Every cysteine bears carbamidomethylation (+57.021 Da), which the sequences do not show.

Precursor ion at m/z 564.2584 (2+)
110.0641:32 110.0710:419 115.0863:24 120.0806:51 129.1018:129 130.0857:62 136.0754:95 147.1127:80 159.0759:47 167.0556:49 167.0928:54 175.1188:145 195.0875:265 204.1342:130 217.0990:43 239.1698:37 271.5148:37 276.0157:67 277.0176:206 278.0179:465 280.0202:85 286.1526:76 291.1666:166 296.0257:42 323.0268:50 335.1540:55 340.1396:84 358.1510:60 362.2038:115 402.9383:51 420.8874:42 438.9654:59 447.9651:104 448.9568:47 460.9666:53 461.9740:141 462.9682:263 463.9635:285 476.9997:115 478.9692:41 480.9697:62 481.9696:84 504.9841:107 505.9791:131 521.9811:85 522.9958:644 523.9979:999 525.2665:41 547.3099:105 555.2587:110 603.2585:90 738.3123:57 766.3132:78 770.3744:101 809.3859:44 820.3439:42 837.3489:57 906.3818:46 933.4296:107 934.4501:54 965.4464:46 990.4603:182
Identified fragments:
110.0710	immonium H
129.1018	y1-H2O
130.0857	y1-NH3
136.0754	immonium Y
147.1127	y1
167.0928	a2
195.0875	b2
204.1342	y2
291.1666	y3
340.1396	b3-H2O
358.1510	b3
362.2038	y4
525.2665	y5
555.2587	parent-H2O 2+
766.3132	b7
770.3744	y8
837.3489	b8
906.3818	b9-H2O
933.4296	y9
990.4603	y10
Leading candidate: HGYTGSYASGK
ID confidence: 99%
Mods: none
Chemical formula: C49H70N14O17
Monoisotopic mass: 1126.5043 Da
Precursor error: -1.9 ppm
Matched intensity: 31%
Neutral mass: 1126.502 Da
Order not shown by the fragments: T4-S6

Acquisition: The specimen is from Arabidopsis thaliana. The study asks how blue light intensity reaches the Arabidopsis circadian clock, showing that CRY2 binds the clock protein PRR9 and limits its phosphorylation. Immunoprecipitation-mass spectrometry of PRR9-GFP from blue-light-exposed transgenic seedlings, in biological replicates, was used to map in vivo PRR9 phosphorylation sites. Sample conditions: genotype: PRR9:PRR9-GFP transgenic; material: seedlings; treatment: blue light 40 µmol m-2 s-1; time: 5 h blue light from ZT0 (ZT5); medium: MS medium with 3% sucrose; extract: GFP-Trap immunoprecipitation of PRR9-GFP, on-bead trypsin digest. Proteins were cut into peptides with trypsin. MS2 spectra: HCD, acquired on Orbitrap Fusion Lumos.